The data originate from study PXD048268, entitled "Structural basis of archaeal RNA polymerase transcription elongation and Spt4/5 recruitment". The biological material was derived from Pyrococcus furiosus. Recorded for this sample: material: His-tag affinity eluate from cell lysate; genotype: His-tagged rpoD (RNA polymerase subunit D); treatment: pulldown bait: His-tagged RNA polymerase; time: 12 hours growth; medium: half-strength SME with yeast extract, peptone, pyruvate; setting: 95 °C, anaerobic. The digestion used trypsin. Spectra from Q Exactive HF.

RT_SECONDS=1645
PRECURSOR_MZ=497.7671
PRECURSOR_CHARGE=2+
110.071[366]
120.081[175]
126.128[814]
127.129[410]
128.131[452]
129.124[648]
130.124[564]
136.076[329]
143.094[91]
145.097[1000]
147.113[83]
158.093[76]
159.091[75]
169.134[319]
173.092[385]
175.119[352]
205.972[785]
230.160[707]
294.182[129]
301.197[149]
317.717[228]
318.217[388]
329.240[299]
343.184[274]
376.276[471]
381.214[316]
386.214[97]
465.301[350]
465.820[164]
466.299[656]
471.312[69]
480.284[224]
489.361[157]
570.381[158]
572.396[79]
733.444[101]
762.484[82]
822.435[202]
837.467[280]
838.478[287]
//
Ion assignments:
m/z 147.113: y(1) +K
m/z 294.182: y(2) +F
m/z 381.214: y(3) +S
m/z 480.284: y(4) +V
m/z 822.435: y(7) +DNI
m/z 173.092: b(2) +TA
m/z 145.097: a(2)
m/z 120.081: Imm-F
Match: TADNIVSFK [99%]
Elemental formula: C44H71N11O15
Error: +6.6 ppm
Bonds covered: 5 of 8
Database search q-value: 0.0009
From protein: Glutamine synthetase (glnA, Q05907)
Location: 195-203
Observed mass: 993.520 Da